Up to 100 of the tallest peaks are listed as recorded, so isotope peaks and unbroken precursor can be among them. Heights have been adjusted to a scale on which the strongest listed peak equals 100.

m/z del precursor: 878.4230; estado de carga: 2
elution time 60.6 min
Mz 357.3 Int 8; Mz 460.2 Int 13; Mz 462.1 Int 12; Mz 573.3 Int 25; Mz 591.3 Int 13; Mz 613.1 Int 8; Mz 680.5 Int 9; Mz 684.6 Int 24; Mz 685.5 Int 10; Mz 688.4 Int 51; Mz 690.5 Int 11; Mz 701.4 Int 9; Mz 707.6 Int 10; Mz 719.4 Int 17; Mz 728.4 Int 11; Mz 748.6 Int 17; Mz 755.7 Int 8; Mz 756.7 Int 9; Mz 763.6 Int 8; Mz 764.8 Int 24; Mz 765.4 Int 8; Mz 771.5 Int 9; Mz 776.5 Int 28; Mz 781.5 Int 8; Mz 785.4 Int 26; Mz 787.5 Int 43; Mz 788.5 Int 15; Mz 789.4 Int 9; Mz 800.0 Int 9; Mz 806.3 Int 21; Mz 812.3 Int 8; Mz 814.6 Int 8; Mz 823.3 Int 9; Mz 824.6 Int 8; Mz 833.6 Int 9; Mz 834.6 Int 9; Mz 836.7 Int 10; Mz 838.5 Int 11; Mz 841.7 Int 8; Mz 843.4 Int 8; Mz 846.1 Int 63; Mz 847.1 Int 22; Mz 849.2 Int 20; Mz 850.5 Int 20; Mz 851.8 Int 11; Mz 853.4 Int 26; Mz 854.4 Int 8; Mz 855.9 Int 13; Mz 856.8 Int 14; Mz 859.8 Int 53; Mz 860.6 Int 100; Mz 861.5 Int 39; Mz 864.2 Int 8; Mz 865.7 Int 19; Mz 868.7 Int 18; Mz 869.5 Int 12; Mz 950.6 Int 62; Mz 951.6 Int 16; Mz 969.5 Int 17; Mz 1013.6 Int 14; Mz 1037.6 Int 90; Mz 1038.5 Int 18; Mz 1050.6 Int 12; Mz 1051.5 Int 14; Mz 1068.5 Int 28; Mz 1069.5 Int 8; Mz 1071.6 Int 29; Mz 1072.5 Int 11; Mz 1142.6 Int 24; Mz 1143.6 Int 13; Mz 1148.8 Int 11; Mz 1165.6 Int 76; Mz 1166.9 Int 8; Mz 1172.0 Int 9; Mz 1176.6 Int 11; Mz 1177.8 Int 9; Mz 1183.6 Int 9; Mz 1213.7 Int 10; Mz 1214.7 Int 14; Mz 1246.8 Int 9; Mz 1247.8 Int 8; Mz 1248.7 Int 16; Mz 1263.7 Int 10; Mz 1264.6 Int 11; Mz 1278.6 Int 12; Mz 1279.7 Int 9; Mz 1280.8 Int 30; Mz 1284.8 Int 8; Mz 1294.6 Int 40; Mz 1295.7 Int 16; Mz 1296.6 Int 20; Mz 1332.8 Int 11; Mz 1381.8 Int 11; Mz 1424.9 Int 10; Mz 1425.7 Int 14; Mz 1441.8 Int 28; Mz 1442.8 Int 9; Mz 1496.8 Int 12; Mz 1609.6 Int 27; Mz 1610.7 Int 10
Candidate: GEQFEQSYVDLEAIK
Estimated probability: 99%
Also possible: n/a
Modifications: none; Elemental formula: C78H118N18O28; Calculated mass: 1754.8363 Da; Intensity explained: 40%; Bonds covered: 12 of 14; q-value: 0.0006; Protein: DNA-directed DNA polymerase (SAMN02745229_02097, A0A1M5Z9G0); Protein positions: 508-522; Observed mass: 1754.831 Da; Order not fixed by the main ion series: G1-E2, I14-K15
Peak annotations: y4 (460.2), b4 (462.1), y5 (573.3), b5 (591.3), y6 (688.4), b6 (719.4), y13++ (785.4), y7 (787.5), y7 M+1 (788.5), b7 (806.3), y8 (950.6), y8 M+1 (951.6), b8 (969.5), y9 (1037.6), y9 M+1 (1038.5), b9-NH3 (1051.5), b9 (1068.5), b9 M+1 (1069.5), y10 (1165.6), b10 (1183.6), b11-H2O (1278.6), b11-H2O M+1 (1279.7), y11 (1294.6), y11 M+1 (1295.7), b11 (1296.6), b12 (1425.7), y12 (1441.8), y12 M+1 (1442.8), b13 (1496.8)

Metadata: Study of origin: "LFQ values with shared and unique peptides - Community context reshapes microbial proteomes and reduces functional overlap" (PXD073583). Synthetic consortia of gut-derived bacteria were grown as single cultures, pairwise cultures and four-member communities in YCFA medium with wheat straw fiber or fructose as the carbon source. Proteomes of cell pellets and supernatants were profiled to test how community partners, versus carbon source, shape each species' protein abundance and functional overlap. Recorded for this sample: medium: YCFA medium. Digestion of the proteins employed trypsin. Precursors were fragmented using CID. Fragment masses are of low resolution, good to about 0.5 m/z.